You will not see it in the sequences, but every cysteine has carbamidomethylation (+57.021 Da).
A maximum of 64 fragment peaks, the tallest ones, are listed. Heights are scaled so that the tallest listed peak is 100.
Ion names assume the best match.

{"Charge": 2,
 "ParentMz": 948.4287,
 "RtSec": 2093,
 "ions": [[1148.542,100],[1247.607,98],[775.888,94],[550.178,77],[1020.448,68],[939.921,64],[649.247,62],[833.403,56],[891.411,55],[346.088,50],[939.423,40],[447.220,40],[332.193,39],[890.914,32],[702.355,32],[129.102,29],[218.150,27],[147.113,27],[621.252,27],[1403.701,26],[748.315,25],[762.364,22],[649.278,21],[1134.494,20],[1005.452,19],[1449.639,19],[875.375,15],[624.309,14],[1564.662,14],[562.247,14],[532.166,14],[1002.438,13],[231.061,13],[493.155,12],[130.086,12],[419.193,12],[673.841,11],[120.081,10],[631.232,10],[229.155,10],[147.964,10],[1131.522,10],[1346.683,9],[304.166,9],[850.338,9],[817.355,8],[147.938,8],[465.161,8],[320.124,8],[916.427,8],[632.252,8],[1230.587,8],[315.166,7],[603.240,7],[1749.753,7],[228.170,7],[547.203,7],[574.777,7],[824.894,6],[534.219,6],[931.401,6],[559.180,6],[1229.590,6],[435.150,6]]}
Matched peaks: y1 = 147.113 | y2 = 218.150 | y3 = 332.193 | y4 = 447.220 | y5 = 562.247 | y6 = 649.278 | y7 = 762.364 | y8 = 891.411 | y9 = 1020.448 | y10 = 1148.542 | y10++ = 574.777 | y11 = 1247.607 | y11++ = 624.309 | y12 = 1346.683 | y12++ = 673.841 | y13 = 1403.701 | y13++ = 702.355 | y14++ = 775.888 | y15++ = 833.403 | y16++ = 890.914 | b2 = 231.061 | b3 = 346.088 | b4 = 493.155 | b5 = 550.178 | b6 = 649.247 | b7 = 748.315 | b9 = 1005.452 | b10 = 1134.494 | b13 = 1449.639 | b14 = 1564.662 | b16 = 1749.753 | b16++ = 875.375 | y1-H2O = 129.102 | y1-NH3 = 130.086 | y3-NH3 = 315.166 | y6-NH3 = 632.252 | y9-H2O = 1002.438 | y10-NH3 = 1131.522 | y11-NH3 = 1230.587 | y15-NH3++ = 824.894 | b5-H2O = 532.166 | b6-H2O = 631.232 | a4 = 465.161 | a6 = 621.252 | precursor-H2O++ = 939.423 | precursor-NH3++ = 939.921 | internal VK = 228.170 | internal FGV = 304.166 | internal DFG = 320.124 | internal DFGV = 419.193 | internal DDFG = 435.150 | F immonium = 120.081
Best hit: DDDFGVVKEEISDDNAK (confident)
Mods: none
Formula: C79H122N20O34
Error: -0.2 ppm
Explained intensity: 94%
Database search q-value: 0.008
Protein: Segment polarity protein dishevelled homolog DVL-3 (DVL3, Q92997)
Residues: 50-66
Organism: Homo sapiens
Cleavage: one end was not made by the enzyme
Order not shown by the fragments: none

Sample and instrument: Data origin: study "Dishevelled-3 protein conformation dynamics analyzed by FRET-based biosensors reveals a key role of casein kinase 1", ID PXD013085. Sampled organism(s): Homo sapiens. FLAG-DVL3 immunoprecipitation from HEK293, SDS-PAGE band excision, trypsin then chymotrypsin digestion; 1/10 analysed directly, rest TiO2 phosphopeptide-enriched; nanoLC C18 65 min gradient, Orbitrap Elite or Fusion Lumos, DDA HCD. Proteolysis: trypsin. Fragmented using HCD.